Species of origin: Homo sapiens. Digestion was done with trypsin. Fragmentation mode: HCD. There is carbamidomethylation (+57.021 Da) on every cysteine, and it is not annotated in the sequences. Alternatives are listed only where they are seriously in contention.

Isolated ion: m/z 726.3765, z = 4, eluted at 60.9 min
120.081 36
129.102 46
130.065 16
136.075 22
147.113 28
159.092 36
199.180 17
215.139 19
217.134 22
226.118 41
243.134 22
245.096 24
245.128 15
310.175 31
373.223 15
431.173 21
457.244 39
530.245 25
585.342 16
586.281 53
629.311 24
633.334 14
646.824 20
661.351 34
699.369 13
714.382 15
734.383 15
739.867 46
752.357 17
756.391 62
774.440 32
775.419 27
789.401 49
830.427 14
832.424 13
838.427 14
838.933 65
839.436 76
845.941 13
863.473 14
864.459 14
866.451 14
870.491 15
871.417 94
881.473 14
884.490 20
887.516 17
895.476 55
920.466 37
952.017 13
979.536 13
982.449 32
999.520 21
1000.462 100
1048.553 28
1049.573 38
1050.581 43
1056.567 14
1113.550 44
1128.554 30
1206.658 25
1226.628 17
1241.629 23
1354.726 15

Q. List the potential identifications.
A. KGSVFNTWKPM[Oxidation]WVVLLEDGIEFYK
Assignment confidence: 99%
Other contenders: n/a

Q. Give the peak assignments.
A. y1 at 147.113 | y2 at 310.175 | y3 at 457.244 | y4 at 586.281 | y5 at 699.369 | y6 at 756.391 | y7 at 871.417 | y8 at 1000.462 | y9 at 1113.550 | y10 at 1226.628 | b6 at 633.334 | b7 at 734.383 | b8 at 920.466 | b9 at 1048.553 | b11²⁺ at 646.824 | b12²⁺ at 739.867 | b13²⁺ at 789.401 | b14²⁺ at 838.933 | b15²⁺ at 895.476 | b16²⁺ at 952.017 | y1-H2O at 129.102 | y8-H2O at 982.449 | b14-NH3²⁺ at 830.427 | internal-LE-CO at 215.139 | internal-LE at 243.134 | internal-PM[Oxidation] at 245.096 | internal-PM[Oxidation]W at 431.173 | internal-PM[Oxidation]WV at 530.245 | internal-PM[Oxidation]WVV at 629.311 | imm F at 120.081 | imm Y at 136.075 | imm W at 159.092 | b14²⁺ isotope at 839.436

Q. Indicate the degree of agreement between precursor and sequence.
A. Calculated m/z: 726.3767; error: -0.2 ppm.

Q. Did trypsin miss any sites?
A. 1 (after K1).